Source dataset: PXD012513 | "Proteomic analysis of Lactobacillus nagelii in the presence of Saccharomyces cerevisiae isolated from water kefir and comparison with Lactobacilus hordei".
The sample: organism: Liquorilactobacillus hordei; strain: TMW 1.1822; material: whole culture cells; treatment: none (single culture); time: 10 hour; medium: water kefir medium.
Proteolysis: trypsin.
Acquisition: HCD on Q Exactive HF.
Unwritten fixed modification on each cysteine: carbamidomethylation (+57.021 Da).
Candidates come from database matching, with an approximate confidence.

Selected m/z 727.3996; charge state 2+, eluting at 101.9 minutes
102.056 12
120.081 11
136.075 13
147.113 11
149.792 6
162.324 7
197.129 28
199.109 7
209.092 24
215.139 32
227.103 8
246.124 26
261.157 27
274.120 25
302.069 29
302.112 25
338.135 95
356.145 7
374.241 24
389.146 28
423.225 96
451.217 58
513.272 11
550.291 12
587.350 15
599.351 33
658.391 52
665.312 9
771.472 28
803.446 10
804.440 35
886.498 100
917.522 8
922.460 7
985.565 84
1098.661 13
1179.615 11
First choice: EPEIVDLANVLNK
Certainty: 0.99
Modifications: none; Molecular formula: C64H108N16O22; Mass error: +1.5 ppm; Bonds covered: 10 of 12; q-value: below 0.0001; Order not shown by the fragments: E1-P2, N9-V10
Peak assignments: 102.056 [a1], 147.113 [y1], 199.109 [a2], 209.092 [b2-H2O], 227.103 [b2], 261.157 [y2], 338.135 [b3-H2O], 356.145 [b3], 374.241 [y3], 451.217 [b4-H2O], 550.291 [b5-H2O], 587.350 [y5], 658.391 [y6], 665.312 [b6-H2O], 771.472 [y7], 886.498 [y8], 985.565 [y9], 1098.661 [y10]